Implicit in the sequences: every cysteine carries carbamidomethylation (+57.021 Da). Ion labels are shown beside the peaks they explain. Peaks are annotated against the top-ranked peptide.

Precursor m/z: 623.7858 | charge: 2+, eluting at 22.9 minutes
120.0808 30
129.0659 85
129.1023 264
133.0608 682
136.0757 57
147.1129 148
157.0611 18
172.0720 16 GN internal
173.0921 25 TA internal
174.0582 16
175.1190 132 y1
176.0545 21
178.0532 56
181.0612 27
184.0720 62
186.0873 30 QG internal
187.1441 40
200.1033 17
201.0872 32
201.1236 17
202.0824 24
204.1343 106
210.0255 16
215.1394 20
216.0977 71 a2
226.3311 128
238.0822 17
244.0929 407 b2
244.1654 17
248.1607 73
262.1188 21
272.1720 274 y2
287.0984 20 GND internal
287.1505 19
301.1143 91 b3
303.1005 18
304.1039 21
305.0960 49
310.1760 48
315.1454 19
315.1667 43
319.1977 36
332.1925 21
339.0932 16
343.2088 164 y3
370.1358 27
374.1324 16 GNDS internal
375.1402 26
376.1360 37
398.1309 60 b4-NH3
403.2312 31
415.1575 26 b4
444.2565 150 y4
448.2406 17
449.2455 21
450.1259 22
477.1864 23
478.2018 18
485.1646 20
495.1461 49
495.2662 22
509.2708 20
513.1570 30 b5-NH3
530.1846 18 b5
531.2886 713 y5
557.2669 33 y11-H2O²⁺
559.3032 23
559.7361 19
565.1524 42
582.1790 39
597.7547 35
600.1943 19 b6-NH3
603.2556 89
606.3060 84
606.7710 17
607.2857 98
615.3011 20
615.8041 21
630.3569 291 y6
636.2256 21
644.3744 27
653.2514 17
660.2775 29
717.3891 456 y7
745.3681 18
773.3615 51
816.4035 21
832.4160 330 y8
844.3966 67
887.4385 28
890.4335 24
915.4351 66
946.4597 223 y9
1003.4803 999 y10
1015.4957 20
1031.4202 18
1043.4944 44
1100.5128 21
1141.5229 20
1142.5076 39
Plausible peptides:
  DQGNDSVSTAPR (prob. 99%)
Modified residues: none
Formula: C48H79N17O22
Calculated monoisotopic mass: 1245.5586 Da
Explained intensity: 56%
Bonds covered: 10 of 11
Taxon: Rattus norvegicus
Measured neutral mass: 1245.557 Da
Order taken from the database: D1-Q2

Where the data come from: The sample was taken from Rattus norvegicus. Proteolysis: trypsin. Spectra were acquired on Orbitrap Exploris 480.